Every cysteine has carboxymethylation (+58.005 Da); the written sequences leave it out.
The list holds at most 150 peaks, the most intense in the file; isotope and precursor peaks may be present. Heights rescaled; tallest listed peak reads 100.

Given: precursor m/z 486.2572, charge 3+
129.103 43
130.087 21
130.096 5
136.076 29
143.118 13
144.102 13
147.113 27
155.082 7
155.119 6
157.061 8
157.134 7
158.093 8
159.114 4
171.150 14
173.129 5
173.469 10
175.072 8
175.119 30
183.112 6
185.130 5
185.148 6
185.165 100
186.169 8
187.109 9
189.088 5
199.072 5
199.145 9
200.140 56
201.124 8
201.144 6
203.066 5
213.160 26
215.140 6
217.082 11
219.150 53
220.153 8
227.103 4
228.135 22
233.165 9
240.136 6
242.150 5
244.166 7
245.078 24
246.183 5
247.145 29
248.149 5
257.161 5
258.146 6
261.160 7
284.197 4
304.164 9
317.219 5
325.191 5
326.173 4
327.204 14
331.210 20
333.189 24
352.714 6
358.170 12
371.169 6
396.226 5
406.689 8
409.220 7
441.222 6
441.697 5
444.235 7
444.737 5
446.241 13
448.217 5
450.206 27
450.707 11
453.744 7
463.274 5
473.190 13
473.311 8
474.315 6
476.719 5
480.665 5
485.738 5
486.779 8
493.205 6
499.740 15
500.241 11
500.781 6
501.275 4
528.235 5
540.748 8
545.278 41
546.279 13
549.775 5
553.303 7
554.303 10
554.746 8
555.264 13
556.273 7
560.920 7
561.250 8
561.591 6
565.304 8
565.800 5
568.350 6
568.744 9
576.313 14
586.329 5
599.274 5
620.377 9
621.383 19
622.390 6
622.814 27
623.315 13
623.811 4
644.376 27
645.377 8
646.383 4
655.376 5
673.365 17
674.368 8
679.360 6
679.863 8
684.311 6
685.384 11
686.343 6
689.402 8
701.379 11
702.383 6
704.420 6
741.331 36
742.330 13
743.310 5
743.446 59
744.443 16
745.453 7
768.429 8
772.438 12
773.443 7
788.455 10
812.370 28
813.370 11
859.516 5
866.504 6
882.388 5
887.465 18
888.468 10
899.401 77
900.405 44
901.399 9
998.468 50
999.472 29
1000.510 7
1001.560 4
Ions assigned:
y1 +R	175.12
y2 +E	304.16
y3 +H	441.22
y4 +N	555.26
y5 +E	684.31
y6 +G	741.33
y6²⁺	371.17
y7 +A	812.37
y7²⁺	406.69
y8 +S	899.40
y8²⁺	450.21
y9 +V	998.47
y9²⁺	499.74
y11²⁺ +FV	622.81
y12²⁺ +I	679.36
b2 +VI	213.16
y1-NH3	158.09
y8-NH3²⁺	441.70
a2	185.17
internal VSA-H2O	240.14
internal VSA	258.15
a2 M+1	186.17
y8²⁺ M+1	450.71
y9²⁺ M+1	500.24
y4 M+1	556.27
y11²⁺ M+1	623.32
y11²⁺ M+2	623.81
y12²⁺ M+1	679.86
y6 M+1	742.33
y7 M+1	813.37
y8 M+1	900.41
y9 M+1	999.47
Candidate sequences:
1. VIFVVSAGENHER, secure, 99%
Modified residues: none
Formula: C64H101N19O20
Calculated monoisotopic mass: 1455.7470 Da
Precursor error: +1.9 ppm
Explained intensity: 34%
Order not fixed by the main ion series: F3-V4

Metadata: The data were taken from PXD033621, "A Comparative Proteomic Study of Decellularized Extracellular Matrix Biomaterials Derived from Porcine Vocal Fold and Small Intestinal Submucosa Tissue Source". Taxonomy: Sus scrofa. Protease used: trypsin. Spectra were acquired on Orbitrap Fusion.